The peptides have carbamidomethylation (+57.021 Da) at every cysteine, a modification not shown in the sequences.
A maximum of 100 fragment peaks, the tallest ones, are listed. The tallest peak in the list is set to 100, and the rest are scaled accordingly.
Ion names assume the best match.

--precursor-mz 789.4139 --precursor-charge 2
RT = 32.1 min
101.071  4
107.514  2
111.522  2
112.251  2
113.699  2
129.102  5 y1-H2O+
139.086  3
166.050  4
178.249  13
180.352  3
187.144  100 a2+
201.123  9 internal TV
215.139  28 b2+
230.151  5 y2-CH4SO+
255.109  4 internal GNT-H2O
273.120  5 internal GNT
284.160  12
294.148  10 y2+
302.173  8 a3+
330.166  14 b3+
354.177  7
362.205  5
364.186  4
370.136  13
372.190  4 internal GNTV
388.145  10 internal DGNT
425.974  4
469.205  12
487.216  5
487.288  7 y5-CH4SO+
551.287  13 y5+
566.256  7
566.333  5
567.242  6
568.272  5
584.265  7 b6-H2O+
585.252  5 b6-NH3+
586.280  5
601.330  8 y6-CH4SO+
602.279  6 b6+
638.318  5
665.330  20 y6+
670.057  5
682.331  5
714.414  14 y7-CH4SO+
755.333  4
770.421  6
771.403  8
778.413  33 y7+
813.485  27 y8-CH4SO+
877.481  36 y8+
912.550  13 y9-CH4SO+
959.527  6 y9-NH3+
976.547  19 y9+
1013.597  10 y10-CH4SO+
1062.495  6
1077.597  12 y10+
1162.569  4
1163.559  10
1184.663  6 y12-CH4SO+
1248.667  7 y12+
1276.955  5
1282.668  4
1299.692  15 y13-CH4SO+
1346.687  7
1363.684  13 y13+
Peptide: TIDGNTVVLNGTVM(ox)K 99%
Modifications: oxidation on M14; Chemical formula: C66H116N18O24S; Calculated monoisotopic mass: 1576.8131 Da; Intensity explained: 71%; Backbone bonds with an ion: 9 of 14; Measured neutral mass: 1576.813 Da; Cleavage: one end was not made by the enzyme

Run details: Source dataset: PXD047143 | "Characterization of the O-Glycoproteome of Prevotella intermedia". Organism(s): Prevotella intermedia ATCC 25611 = DSM 20706. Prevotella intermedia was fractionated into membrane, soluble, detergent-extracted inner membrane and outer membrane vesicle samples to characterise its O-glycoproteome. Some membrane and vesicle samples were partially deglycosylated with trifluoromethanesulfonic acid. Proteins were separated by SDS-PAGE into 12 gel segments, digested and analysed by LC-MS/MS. Recorded for this sample: strain: ATCC 25611. Proteins were subjected to digestion with trypsin. The data come from Orbitrap Fusion Lumos.